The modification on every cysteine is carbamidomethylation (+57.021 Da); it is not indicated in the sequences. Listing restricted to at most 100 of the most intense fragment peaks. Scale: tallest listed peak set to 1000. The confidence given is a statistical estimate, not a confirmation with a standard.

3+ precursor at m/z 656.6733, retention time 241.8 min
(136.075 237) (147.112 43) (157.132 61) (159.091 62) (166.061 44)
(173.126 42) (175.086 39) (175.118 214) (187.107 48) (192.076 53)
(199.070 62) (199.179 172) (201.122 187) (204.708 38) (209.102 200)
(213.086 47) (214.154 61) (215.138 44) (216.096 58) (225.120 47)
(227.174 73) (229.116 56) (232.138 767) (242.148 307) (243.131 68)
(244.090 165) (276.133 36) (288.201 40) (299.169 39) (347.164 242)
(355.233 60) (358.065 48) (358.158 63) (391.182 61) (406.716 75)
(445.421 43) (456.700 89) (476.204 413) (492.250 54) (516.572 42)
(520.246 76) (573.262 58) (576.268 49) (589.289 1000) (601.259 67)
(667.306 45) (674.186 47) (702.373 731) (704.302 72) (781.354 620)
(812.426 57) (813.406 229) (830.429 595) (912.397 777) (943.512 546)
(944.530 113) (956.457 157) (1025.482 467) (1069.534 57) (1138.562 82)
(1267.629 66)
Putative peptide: AHPDVFNMLLQILEDGR (high)
Modifications: none
Formula: C87H138N24O26S
Calculated monoisotopic mass: 1966.9935 Da
Mass error: +2.3 ppm
Intensity explained: 80%
Backbone bonds with an ion: 12 of 16
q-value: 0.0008
Order not shown by the fragments: A1-H2, P3-V5, F6-N7
Explained peaks: y1 (175.118), y2 (232.138), y3 (347.164), y4 (476.204), y5 (589.289), y6 (702.373), y7 (830.429), y8 (943.512), b2 (209.102), b5 (520.246), b7 (781.354), b7^2 (391.182), b8 (912.397), b8^2 (456.700), b9 (1025.482), b10 (1138.562), y7-H2O (812.426), y7-NH3 (813.406), y7-H2O^2 (406.716), a5 (492.250), int. LL-CO (199.179), int. PD (213.086), int. LQ-CO (214.154), int. LE-CO (215.138), int. LE-H2O (225.120), int. LL (227.174), int. LQ (242.148), int. LE (243.131), int. LLQ (355.233), int. LED (358.158), int. PDVFN (573.262), int. PDVFNM (704.302)

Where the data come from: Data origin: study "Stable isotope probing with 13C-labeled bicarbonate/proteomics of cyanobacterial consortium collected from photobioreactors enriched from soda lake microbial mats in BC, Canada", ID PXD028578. Organism(s): Phormidium sp. OSCR. Recorded for this sample: material: cell pellet; treatment: 13C-bicarbonate (2% 13C); setting: stirred photobioreactor, 16:8 h light:dark. The proteins had been digested by trypsin. Acquired on Q Exactive with HCD.